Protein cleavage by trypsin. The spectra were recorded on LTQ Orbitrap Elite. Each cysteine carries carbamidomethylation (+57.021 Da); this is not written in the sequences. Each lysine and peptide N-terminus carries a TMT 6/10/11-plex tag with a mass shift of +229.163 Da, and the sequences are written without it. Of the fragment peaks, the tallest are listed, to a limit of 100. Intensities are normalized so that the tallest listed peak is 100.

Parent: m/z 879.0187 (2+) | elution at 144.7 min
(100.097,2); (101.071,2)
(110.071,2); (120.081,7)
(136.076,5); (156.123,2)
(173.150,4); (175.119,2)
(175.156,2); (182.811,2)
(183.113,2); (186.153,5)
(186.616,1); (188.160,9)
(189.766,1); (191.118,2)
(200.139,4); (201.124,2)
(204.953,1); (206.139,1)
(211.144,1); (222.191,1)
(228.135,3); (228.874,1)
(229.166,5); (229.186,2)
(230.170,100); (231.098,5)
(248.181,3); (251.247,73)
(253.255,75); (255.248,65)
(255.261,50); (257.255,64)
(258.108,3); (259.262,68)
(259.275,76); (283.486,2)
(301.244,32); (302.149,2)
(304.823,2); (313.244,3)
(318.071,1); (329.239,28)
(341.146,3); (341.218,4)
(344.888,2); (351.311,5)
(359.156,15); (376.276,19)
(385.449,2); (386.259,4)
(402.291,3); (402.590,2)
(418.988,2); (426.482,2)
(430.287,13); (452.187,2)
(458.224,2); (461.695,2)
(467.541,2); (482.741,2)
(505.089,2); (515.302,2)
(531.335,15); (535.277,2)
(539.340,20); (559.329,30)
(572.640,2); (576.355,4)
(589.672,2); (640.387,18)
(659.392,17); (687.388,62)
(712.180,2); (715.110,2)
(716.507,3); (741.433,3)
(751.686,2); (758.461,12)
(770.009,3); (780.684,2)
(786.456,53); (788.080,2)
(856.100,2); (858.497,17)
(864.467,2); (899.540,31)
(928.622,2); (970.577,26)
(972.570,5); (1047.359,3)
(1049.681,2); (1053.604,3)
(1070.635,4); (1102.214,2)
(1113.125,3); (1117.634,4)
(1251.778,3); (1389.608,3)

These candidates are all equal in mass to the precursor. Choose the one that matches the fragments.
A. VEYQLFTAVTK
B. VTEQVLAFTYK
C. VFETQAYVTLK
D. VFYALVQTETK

B, which is VTEQVLAFTYK.

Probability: 99%
Annotation: Q immonium = 101.07, F immonium = 120.08, Y immonium = 136.08, whole tag = 230.17, a1 = 301.24, b1 = 329.24, int. TEQ-H2O = 341.15, int. QVL = 341.22, int. TEQ = 359.16, y1 = 376.28, a2 = 402.29, b2 = 430.29, int. TEQV = 458.22, a3 = 531.34, y2 = 539.34, b3 = 559.33, y3 = 640.39, a4 = 659.39, b4 = 687.39, a5 = 758.46, b5 = 786.46, y5 = 858.50, b6 = 899.54, b7 = 970.58